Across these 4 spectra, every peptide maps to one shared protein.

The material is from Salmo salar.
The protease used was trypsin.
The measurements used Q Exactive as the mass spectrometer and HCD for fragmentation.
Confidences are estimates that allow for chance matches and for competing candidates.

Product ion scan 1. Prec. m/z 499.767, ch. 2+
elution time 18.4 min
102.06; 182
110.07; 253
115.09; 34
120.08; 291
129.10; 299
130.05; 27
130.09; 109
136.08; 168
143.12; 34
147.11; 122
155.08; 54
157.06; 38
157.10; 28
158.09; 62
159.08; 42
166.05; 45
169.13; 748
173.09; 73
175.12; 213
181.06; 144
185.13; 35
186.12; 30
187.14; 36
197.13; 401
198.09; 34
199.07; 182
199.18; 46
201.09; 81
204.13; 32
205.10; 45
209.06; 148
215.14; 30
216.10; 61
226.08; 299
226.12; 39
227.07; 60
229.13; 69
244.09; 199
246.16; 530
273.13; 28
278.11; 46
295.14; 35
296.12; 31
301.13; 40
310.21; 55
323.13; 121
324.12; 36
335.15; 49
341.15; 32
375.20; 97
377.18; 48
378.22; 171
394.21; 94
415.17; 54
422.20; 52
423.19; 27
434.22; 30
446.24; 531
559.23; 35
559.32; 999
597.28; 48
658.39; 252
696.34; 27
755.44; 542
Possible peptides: {"ENPVIAEAR": 0.99}
Peak labels: y5 559.32, internal PV-CO 169.13, y7 755.44, y4 446.24, y2 246.16, internal PV 197.13, b2-H2O 226.08, y6 658.39, y1 175.12, b2 244.09, a1 102.06, y7^2 378.22, b3-H2O 323.13, y3 375.20, internal AE 201.09, internal AE-CO 173.09, y2-NH3 229.13, y1-NH3 158.09, a2 216.10, b2-NH3 227.07, internal PVI 310.21, b4-H2O 422.20, b3-NH3 324.12, internal IA 185.13, b3 341.15

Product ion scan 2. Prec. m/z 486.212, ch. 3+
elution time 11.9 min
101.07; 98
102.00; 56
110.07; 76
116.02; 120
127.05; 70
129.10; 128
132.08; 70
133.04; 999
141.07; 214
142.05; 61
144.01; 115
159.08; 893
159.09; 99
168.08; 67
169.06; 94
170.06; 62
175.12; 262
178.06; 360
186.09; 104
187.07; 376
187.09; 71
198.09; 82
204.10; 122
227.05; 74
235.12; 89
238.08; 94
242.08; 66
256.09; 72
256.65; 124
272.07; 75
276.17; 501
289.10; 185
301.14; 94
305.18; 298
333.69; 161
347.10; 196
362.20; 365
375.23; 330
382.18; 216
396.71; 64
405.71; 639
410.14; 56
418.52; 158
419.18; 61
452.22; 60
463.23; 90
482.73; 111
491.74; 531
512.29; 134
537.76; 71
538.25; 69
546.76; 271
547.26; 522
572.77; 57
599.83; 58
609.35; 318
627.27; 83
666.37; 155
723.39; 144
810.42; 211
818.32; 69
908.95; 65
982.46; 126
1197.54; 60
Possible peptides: {"DAC[Carbamidomethyl]QGDSGGPHVTR": 0.99}
Peak labels: immonium C(cam) 133.04, a2 159.08, y8^2 405.71, y10^2 491.74, y11-NH3^2 547.26, y2 276.17, b2 187.07, y7^2 362.20, y3 375.23, y5 609.35, y5^2 305.18, y11-H2O^2 546.76, y1 175.12, y8 810.42, b3 347.10, internal C[Carbamidomethyl]Q 289.10, y6^2 333.69, y6 666.37, y7 723.39, y4 512.29, y4^2 256.65, y10-H2O^2 482.73, internal QG 186.09, immonium Q 101.07, b2-H2O 169.06, y9^2 463.23, internal PH 235.12, y12-NH3^2 627.27, immonium H 110.07, y8-H2O^2 396.71

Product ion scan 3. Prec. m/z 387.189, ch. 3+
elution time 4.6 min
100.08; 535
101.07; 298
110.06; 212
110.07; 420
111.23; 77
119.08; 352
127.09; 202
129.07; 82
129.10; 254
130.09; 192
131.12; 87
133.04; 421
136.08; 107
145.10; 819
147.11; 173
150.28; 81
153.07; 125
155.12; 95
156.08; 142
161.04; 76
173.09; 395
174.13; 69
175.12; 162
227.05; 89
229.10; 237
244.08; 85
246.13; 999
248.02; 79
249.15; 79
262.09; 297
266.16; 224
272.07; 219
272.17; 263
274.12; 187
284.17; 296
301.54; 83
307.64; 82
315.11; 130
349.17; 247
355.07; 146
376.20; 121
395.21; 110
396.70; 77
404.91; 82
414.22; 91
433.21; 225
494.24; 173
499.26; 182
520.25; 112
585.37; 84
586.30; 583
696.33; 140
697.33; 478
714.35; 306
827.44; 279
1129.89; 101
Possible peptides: {"ATC[Carbamidomethyl]LQSSQHK": 0.99}
Peak labels: internal C[Carbamidomethyl]L-CO 246.13, a2 145.10, y5 586.30, y6-NH3 697.33, immonium C(cam) 133.04, immonium H 110.07, b2 173.09, y6 714.35, immonium Q 101.07, internal TC[Carbamidomethyl] 262.09, y2 284.17, y7 827.44, y1-H2O 129.10, y6-NH3^2 349.17, y2-H2O 266.16, y1-NH3 130.09, internal C[Carbamidomethyl]L 274.12, y4 499.26, y8^2 494.24, y1 147.11, y6-H2O 696.33, b3-H2O 315.11, y3-NH3 395.21, y7^2 414.22, internal TC[Carbamidomethyl]-H2O 244.08

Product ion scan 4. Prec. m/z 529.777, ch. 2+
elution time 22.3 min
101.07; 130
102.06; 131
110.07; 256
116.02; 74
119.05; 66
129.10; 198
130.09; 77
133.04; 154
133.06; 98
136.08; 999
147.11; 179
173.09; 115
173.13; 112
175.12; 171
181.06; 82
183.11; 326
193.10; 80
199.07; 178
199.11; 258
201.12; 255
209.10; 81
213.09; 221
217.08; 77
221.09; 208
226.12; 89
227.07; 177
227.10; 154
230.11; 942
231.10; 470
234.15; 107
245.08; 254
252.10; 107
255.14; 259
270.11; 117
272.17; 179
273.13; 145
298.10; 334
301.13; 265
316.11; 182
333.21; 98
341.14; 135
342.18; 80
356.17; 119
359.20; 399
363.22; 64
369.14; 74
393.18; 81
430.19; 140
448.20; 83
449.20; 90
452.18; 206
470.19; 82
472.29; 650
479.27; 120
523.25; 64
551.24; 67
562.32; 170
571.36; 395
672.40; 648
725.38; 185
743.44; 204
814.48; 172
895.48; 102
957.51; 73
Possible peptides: {"YGIYTQVSK": 0.99}
Peak labels: immonium Y 136.08, b2 221.09, y1-H2O 129.10, y6 725.38, y1 147.11, y5 562.32, immonium Q 101.07, y2 234.15, y8 895.48, y3 333.21, a2 193.10, y1-NH3 130.09

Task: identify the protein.
coagulation factor Xa (f10, A0A1S3MXE9).

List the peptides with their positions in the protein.
ENPVIAEAR (224-232), ATCLQSSQHK (390-399), DACQGDSGGPHVTR (415-428), YGIYTQVSK (451-459).

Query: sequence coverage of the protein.
42 out of 493 residues (9%).